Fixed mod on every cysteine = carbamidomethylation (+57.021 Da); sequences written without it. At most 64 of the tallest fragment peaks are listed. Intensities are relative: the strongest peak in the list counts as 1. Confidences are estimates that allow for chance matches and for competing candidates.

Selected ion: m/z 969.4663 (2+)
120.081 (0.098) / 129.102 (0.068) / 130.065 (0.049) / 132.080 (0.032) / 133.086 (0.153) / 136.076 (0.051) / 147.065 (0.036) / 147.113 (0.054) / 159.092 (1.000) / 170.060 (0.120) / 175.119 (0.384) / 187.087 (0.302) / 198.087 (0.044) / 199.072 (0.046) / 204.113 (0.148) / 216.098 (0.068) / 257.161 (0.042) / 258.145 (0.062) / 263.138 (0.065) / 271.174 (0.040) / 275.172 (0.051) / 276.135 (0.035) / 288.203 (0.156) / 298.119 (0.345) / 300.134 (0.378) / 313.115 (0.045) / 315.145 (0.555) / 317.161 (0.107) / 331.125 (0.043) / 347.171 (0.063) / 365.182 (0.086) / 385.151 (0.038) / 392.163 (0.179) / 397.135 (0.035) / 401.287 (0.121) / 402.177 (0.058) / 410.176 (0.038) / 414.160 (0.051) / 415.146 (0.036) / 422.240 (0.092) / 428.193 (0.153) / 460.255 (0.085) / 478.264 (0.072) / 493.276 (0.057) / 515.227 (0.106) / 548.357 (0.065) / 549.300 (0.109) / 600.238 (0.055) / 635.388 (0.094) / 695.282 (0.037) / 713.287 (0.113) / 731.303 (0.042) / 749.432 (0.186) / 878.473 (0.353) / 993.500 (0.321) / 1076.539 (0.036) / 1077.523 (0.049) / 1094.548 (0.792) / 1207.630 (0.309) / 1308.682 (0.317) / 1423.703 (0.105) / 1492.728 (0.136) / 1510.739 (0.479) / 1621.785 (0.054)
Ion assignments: {"175.119": "y(1)", "288.203": "y(2)", "401.287": "y(3)", "548.357": "y(4)", "635.388": "y(5)", "749.432": "y(6)", "878.473": "y(7)", "993.500": "y(8)", "1094.548": "y(9)", "1207.630": "y(10)", "1308.682": "y(11)", "1423.703": "y(12)", "1510.739": "y(13)", "300.134": "b(2)", "428.193": "b(3)", "515.227": "b(4)", "731.303": "b(6)", "271.174": "y(2)-17", "1076.539": "y(9)-18", "1077.523": "y(9)-17", "1492.728": "y(13)-18", "1621.785": "y(14)-17", "713.287": "b(6)-18", "198.087": "internal-QS-18", "216.098": "internal-QS", "313.115": "internal-QSD-18", "315.145": "internal-WQ", "331.125": "internal-QSD", "402.177": "internal-WQS", "120.081": "imm F", "159.092": "imm W"}
Rank 1: (+42.01)-AWQSDTLTDENSFLLR
How sure: 99%
Modifications: acetylation on the N-terminus
Chemical formula: C85H128N22O30
Precursor mass error: +0.7 ppm
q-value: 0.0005
Order not shown by the fragments: A1-W2

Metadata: Organisms in this study: Spodoptera frugiperda and Trichoplusia ni. The sample: strain: Sf21; material: cells; extract: tryptic peptides, high pH reversed-phase prefractionated; method: MaxQuant Andromeda peak list, HCD FTMS. The proteins underwent trypsin digestion. Multiply charged fragments may be listed at their singly charged m/z, since the data were charge-deconvoluted.